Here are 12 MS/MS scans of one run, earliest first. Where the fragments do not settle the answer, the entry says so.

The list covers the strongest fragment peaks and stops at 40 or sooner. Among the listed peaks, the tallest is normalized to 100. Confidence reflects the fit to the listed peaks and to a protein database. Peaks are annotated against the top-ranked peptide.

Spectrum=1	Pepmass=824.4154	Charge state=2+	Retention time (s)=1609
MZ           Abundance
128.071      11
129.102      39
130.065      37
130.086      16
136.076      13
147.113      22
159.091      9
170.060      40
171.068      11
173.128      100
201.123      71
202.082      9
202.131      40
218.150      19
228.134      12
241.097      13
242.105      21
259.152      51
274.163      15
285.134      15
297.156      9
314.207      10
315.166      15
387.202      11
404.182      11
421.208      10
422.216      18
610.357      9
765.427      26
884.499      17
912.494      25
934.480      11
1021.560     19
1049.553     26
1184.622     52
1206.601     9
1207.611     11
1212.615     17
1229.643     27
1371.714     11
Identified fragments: 173.128: a2 | 201.123: b2 | 1184.622: a10 | 129.102: y1-H2O | 1049.553: b9 | 765.427: b7 | 912.494: b8 | 147.113: y1 | 218.150: y2 | 1021.560: a9 | 884.499: a8 | 1212.615: b10 | 130.086: y1-NH3 | 315.166: INS internal | 136.076: Imm-Y | 314.207: b3 | 159.091: Imm-W | 297.156: INS-H2O internal | 610.357: b6-H2O
What it could be:
1. TVINSIHFHYW(+31.99)AK 0.90

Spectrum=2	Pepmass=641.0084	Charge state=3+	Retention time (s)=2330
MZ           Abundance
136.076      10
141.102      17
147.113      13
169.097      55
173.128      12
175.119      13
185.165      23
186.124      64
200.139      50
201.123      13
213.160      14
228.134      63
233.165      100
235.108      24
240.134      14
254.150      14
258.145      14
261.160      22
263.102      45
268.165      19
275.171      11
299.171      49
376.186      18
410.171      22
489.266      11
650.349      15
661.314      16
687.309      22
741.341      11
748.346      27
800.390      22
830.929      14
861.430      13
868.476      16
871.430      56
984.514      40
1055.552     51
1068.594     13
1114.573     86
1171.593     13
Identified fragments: 233.165: a2 | 1114.573: y11 | 748.346: y7 | 410.171: FDF internal | 261.160: b2 | 376.186: b3 | 661.314: y6 | 650.349: y12^2 | 258.145: y2-NH3 | 254.150: PGV internal | 830.929: y15^2 | 147.113: y1 | 861.430: y8 | 489.266: y4 | 275.171: y2
What it could be:
1. IFDFVK(+57.02)PGVISGDDVQK 0.70
2. something unlisted 0.30

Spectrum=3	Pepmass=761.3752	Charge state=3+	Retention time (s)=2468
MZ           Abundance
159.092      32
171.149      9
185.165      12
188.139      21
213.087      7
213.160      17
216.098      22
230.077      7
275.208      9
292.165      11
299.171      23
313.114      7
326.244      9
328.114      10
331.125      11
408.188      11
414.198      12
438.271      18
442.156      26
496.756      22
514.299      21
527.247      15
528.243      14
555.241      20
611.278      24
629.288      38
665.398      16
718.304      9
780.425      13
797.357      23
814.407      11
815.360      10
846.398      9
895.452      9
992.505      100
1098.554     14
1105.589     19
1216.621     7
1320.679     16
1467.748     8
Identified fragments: 992.505: y8 | 629.288: b5 | 159.092: Imm-W | 442.156: PDDN internal | 611.278: b5-H2O | 299.171: b2 | 797.357: b6-H2O | 216.098: NT internal | 496.756: y8^2 | 555.241: PDDNI internal | 1105.589: y9 | 438.271: y3 | 1320.679: y11 | 665.398: y5 | 528.243: b4 | 780.425: y6 | 414.198: b3 | 292.165: YK internal | 331.125: DNT internal | 328.114: PDD internal | 275.208: y2 | 718.304: PDDNIY internal | 895.452: y7 | 1467.748: y12 | 213.087: PD internal | 230.077: DN internal | 313.114: DNT-H2O internal | 1216.621: y10-NH3
What it could be:
1. (+57.02)-IQDNTWFSQLPDDNIYKK 0.75
2. something unlisted 0.25

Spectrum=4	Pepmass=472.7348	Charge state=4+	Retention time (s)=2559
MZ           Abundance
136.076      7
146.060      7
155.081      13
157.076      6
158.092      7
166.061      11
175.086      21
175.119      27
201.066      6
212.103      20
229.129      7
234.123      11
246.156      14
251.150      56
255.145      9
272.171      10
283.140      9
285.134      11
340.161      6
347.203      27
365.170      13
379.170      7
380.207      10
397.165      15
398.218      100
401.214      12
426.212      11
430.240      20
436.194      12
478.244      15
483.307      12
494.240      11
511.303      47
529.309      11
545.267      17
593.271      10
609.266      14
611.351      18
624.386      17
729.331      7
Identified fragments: 398.218: b3 | 251.150: b2 | 511.303: b4 | 175.119: y1 | 347.203: y3 | 212.103: PGG internal | 624.386: b5 | 478.244: y4 | 397.165: y6-H2O^2 | 246.156: y2 | 155.081: PG internal | 483.307: a4 | 285.134: HF internal | 380.207: b3-H2O | 593.271: y5 | 283.140: PGGA internal | 229.129: y2-NH3 | 158.092: y1-NH3 | 340.161: PGGAG internal
What it could be:
1. IHFIIPGGAGGGW(+31.99)DMTAR 0.80
2. something unlisted 0.20

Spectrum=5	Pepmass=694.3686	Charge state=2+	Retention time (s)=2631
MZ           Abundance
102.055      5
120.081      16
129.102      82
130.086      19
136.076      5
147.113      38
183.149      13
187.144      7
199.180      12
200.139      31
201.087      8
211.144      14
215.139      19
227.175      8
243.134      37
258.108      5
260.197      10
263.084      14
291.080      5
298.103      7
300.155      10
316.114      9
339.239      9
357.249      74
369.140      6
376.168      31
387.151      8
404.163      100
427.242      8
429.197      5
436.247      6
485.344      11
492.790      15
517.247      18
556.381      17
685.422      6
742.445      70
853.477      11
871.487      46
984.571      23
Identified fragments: 404.163: b3 | 129.102: y1-H2O | 357.249: y3 | 742.445: y7 | 871.487: y8 | 147.113: y1 | 243.134: LE internal | 200.139: AK internal | 376.168: a3 | 984.571: y9 | 215.139: LE-CO internal | 130.086: y1-NH3 | 517.247: b4 | 556.381: y5 | 120.081: Imm-F | 492.790: y9^2 | 263.084: a2 | 211.144: PL internal | 183.149: PL-CO internal | 199.180: IL-CO internal | 485.344: y4 | 853.477: y8-H2O | 260.197: y2 | 300.155: LEG internal | 316.114: EGE internal | 339.239: y3-H2O | 201.087: EA internal | 227.175: IL internal | 427.242: y8-H2O^2 | 387.151: EGEA internal | 298.103: EGE-H2O internal | 436.247: y8^2 | 685.422: y6 | 102.055: Imm-E | 258.108: GEA internal | 429.197: LEGE internal | 291.080: b2
What it could be:
1. C(+39.99)FILEGEAKPLK 0.75
2. something unlisted 0.25

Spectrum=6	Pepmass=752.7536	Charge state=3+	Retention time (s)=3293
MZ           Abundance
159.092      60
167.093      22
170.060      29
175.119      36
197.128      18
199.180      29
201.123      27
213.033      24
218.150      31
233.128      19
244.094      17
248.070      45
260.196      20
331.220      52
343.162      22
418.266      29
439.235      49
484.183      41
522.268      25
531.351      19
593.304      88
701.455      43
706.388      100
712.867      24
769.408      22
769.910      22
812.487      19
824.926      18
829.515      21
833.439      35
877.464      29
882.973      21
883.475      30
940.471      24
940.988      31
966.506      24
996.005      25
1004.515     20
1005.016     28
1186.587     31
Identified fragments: 706.388: b6 | 593.304: b5 | 701.455: y7 | 1186.587: b10 | 218.150: y2 | 418.266: y4 | 201.123: y2-NH3 | 522.268: b4 | 966.506: b8 | 829.515: y8 | 812.487: y8-NH3 | 531.351: y5
What it could be:
1. (+57.02)-DLVHAIPYYGIQQGLLTVAK 0.30
2. DLVH(+57.02)AIPYYGIQQGLLTVAK 0.30
3. something unlisted 0.40
Too few site-determining ions to place the modification firmly.

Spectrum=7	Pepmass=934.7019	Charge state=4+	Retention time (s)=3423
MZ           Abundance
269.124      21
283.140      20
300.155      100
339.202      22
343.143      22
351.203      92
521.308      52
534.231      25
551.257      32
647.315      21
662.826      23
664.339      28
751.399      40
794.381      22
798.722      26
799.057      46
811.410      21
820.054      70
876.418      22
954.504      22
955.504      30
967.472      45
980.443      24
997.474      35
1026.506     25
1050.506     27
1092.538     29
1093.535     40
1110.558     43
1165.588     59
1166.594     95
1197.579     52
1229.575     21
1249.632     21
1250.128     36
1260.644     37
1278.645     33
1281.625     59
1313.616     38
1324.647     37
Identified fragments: 300.155: b3 | 351.203: y3 | 820.054: y21^3 | 1281.625: y23-CH4SO^2 | 1197.579: b22-H2O^2 | 521.308: y5 | 967.472: y9 | 1110.558: b11 | 751.399: y7 | 1093.535: b11-NH3 | 1313.616: y23^2 | 1324.647: y12 | 1260.644: b13-H2O | 997.474: b10 | 1278.645: b13 | 1092.538: b11-H2O | 1050.506: y10-CH4SO | 980.443: b10-NH3 | 662.826: y12^2 | 339.202: PQL internal | 343.143: PNM internal | 269.124: GPN internal | 1229.575: y21^2 | 283.140: GPQ internal
What it could be:
1. GELFGPNGPQLPAPNMLM(+31.99)MDRIPLM(+15.99)SETEGLFGK 0.15
2. GELFGPNGPQLPAPNMLMM(+31.99)DRIPLM(+15.99)SETEGLFGK 0.10
3. GELFGPNGPQLPAPNM(+31.99)LMMDRIPLM(+15.99)SETEGLFGK 0.10
4. something unlisted 0.65
Too few site-determining ions to place the modification firmly.

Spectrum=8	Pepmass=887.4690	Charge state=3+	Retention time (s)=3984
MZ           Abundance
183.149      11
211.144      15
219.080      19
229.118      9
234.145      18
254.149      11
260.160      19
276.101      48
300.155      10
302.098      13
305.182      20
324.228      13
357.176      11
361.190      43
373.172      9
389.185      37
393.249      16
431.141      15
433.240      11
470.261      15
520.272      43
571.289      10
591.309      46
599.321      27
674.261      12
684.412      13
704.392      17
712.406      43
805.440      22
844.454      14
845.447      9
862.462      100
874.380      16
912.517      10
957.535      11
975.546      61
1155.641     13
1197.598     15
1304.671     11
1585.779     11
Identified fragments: 862.462: y9 | 975.546: y10 | 276.101: b3 | 591.309: y6 | 520.272: y5 | 712.406: b7 | 361.190: a4 | 389.185: b4 | 599.321: b6 | 805.440: y8 | 305.182: y3 | 219.080: b2 | 234.145: y2 | 704.392: y7 | 431.141: EADD internal | 211.144: LP internal | 844.454: y9-H2O | 1155.641: b12 | 684.412: a7 | 324.228: LPL internal | 302.098: ADD internal | 357.176: GVEA internal | 1304.671: y13 | 183.149: LP-CO internal | 433.240: y4 | 1585.779: b16 | 957.535: y10-H2O | 300.155: VEA internal | 912.517: b9 | 229.118: VE internal | 373.172: SGVE internal
What it could be:
1. AM(+15.99)GLPLISISGVEADDVIGTLASQASK with an M+1 precursor 0.99

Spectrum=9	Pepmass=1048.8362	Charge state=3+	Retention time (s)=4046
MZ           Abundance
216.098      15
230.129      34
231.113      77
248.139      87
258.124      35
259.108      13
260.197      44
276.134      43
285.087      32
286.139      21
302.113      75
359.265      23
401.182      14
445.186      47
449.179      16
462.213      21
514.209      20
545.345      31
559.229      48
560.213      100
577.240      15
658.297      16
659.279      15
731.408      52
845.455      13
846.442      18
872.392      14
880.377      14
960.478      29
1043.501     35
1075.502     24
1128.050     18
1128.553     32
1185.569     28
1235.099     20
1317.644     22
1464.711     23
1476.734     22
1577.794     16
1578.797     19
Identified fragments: 560.213: b4-NH3 | 248.139: a2 | 302.113: WD internal | 731.408: y6 | 559.229: b4-H2O | 445.186: b3-NH3 | 260.197: y2 | 276.134: b2 | 258.124: b2-H2O | 1128.553: y19^2+i | 545.345: y4 | 960.478: y8 | 1185.569: y20^2 | 1075.502: y9 | 359.265: y3 | 1464.711: y12 | 1317.644: y11 | 286.139: DGL internal | 462.213: b3 | 1235.099: y21^2 | 1578.797: y13+i | 846.442: y7 | 1128.050: y19^2 | 1577.794: y13 | 449.179: FWD internal | 658.297: b5-H2O | 659.279: b5-NH3 | 577.240: b4 | 216.098: NT internal | 872.392: b7-H2O | 401.182: WDV internal | 259.108: b2-NH3
What it could be:
1. QFWDVVDGLYNTELFNKDNN(+0.98)GEWVLK 0.80
2. QFWDVVDGLYNTELFNKDN(+0.98)NGEWVLK 0.15
Too few site-determining ions to place the modification firmly.

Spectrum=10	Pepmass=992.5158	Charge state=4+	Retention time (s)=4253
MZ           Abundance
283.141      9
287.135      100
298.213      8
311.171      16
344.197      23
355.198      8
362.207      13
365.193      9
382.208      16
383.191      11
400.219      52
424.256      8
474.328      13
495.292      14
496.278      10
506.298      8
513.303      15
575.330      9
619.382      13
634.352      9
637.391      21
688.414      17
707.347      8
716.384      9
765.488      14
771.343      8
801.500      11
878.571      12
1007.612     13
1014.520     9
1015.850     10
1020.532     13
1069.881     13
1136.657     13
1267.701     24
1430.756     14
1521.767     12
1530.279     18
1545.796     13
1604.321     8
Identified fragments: 287.135: b3 | 400.219: b4 | 1267.701: y10 | 344.197: LFT-H2O internal | 637.391: y5 | 1530.279: y25^2 | 688.414: PLINHL internal | 382.208: b4-H2O | 513.303: b5 | 765.488: y6 | 495.292: b5-H2O | 1430.756: y11 | 619.382: y5-H2O | 1136.657: y9 | 474.328: y4 | 362.207: LFT internal | 1007.612: y8 | 1545.796: y12 | 878.571: y7 | 1521.767: y25-NH3^2 | 383.191: b4-NH3 | 496.278: b5-NH3 | 365.193: INH internal | 575.330: PLINH internal | 634.352: y10^2 | 298.213: ALL internal | 506.298: IKYT internal
What it could be:
1. NTALLFTFPLINHLINNNQDQN(+0.98)YMEEIKYTLLK 0.45
2. NTALLFTFPLIN(+0.98)HLINNNQDQNYMEEIKYTLLK 0.10
3. NTALLFTFPLINHLINNN(+0.98)QDQNYMEEIKYTLLK 0.10
4. NTALLFTFPLINHLINN(+0.98)NQDQNYMEEIKYTLLK 0.10
5. something unlisted 0.25
Too few site-determining ions to place the modification firmly.

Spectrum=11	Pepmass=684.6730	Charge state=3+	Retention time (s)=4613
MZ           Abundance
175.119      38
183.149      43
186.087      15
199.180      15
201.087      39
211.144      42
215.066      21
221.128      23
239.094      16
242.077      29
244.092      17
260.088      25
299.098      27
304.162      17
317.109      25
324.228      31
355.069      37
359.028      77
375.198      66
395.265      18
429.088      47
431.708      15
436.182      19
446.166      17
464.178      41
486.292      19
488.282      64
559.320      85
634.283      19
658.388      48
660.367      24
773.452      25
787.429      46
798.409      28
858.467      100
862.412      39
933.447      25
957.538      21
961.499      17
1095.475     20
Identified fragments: 858.467: y8 | 559.320: y5 | 375.198: y3 | 488.282: y4 | 658.388: y6 | 787.429: y7 | 464.178: b4 | 201.087: AE internal | 175.119: y1 | 242.077: b2-H2O | 299.098: b3-H2O | 260.088: b2 | 317.109: b3 | 957.538: y9 | 1095.475: b10 | 436.182: a4 | 634.283: b6 | 244.092: NE internal | 304.162: y2 | 446.166: b4-H2O | 186.087: AN internal
What it could be:
1. (+57.02)-DSGFLGFANEVAEVALAER 0.70
2. something unlisted 0.30

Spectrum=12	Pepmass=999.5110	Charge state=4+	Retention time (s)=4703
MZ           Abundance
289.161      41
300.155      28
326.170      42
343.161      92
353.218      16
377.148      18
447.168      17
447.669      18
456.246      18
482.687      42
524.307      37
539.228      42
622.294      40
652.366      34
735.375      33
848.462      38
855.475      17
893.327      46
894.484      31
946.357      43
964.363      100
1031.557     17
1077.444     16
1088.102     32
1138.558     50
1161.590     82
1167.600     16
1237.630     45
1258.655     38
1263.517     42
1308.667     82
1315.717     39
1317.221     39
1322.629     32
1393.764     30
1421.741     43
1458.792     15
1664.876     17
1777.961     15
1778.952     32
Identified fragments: 964.363: b10 | 343.161: LND internal | 1308.667: y11 | 1138.558: y9 | 893.327: b9 | 1237.630: y10 | 946.357: b10-H2O | 1421.741: y12 | 1263.517: b13 | 1315.717: y23^2 | 524.307: y4 | 652.366: y5 | 1778.952: y15+i | 1088.102: y19^2 | 894.484: y7 | 1393.764: y25^2 | 300.155: IEG internal | 456.246: LNDL internal | 377.148: b4 | 1664.876: y14 | 1031.557: y18^2 | 1077.444: b11 | 1777.961: y15
What it could be:
1. TGAM(+15.99)SADNEAIEGVLNDLINAVLDKIAVDEELQTYIK with an M+3 precursor 0.99

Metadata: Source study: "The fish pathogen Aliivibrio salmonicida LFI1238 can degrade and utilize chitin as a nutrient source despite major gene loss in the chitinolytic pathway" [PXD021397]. The biological source of the sample is Aliivibrio salmonicida LFI1238. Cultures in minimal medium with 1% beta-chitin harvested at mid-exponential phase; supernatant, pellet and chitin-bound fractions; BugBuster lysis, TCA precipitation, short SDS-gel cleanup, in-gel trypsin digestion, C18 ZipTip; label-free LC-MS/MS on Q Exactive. The sample: strain: LFI1238; medium: minimal medium with 1% beta-chitin as sole carbon source; time: mid-exponential phase. For digestion, trypsin was used. Recorded with HCD fragmentation (instrument: Q Exactive).